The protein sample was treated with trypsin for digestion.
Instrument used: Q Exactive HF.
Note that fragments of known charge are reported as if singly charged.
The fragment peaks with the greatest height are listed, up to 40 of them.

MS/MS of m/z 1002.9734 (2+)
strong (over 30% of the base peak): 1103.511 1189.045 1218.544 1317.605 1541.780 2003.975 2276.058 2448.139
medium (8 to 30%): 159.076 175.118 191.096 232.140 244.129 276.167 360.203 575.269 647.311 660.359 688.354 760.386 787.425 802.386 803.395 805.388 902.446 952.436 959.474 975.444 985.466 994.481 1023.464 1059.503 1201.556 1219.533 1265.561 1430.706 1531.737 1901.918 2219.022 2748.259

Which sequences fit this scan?
KDETTIVDGAGDSEQVQGR
Estimated confidence: high, 99%

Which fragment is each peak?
[(1103.51, "y11"), (1317.61, "y13"), (1218.54, "y12"), (803.40, "y7"), (1430.71, "y14"), (975.44, "y9"), (1531.74, "y15"), (787.43, "b7"), (175.12, "y1"), (688.35, "b6"), (232.14, "y2"), (660.36, "a6"), (244.13, "b2"), (902.45, "b8"), (360.20, "y3"), (575.27, "b5"), (959.47, "b9"), (994.48, "p-NH3++")]

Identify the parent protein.
Chaperonin GroEL (groL1, A0ABY3Z162), residues 325 to 343.

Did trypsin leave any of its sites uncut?
The missed-cleavage count is 1, with no cut after K1.